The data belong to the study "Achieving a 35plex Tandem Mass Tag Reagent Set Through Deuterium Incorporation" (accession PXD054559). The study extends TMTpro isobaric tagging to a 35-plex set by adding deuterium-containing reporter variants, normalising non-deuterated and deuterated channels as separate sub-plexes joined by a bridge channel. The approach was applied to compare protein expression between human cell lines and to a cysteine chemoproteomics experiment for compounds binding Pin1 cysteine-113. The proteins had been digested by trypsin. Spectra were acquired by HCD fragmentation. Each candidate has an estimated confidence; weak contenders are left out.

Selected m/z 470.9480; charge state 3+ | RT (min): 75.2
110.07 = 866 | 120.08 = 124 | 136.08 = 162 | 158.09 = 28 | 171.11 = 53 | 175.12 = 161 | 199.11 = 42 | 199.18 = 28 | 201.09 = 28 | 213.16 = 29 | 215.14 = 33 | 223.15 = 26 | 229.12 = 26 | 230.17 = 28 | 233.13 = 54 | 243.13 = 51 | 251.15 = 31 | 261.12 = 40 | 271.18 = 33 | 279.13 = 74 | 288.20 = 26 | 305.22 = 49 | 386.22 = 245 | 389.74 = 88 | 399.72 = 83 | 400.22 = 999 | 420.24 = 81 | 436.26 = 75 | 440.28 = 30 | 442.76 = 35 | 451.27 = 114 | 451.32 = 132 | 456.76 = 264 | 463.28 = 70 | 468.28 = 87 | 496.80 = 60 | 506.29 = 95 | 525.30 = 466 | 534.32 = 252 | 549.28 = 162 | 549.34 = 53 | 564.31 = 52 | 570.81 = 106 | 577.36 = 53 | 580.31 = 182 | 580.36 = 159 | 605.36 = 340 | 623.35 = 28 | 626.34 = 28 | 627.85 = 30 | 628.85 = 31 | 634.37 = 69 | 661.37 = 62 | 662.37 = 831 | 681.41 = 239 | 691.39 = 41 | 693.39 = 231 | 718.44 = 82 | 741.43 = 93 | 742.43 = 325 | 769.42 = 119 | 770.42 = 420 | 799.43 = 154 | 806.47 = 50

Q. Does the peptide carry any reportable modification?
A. Yes, record a TMTpro tag on the N-terminus.

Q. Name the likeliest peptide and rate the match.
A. [TMTpro]-GTAAILEYLR
Confidence: very strong

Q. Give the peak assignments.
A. Imm-Y at 136.08, y1-17 at 158.09, y1 at 175.12, y2-17 at 271.18, y2 at 288.20, whole tag at 305.22, y3 at 451.27, b2 at 463.28, y9^2 at 525.30, b3 at 534.32, a4 at 577.36, y4 at 580.31, b4 at 605.36, y5 at 693.39, b5 at 718.44, y6 at 806.47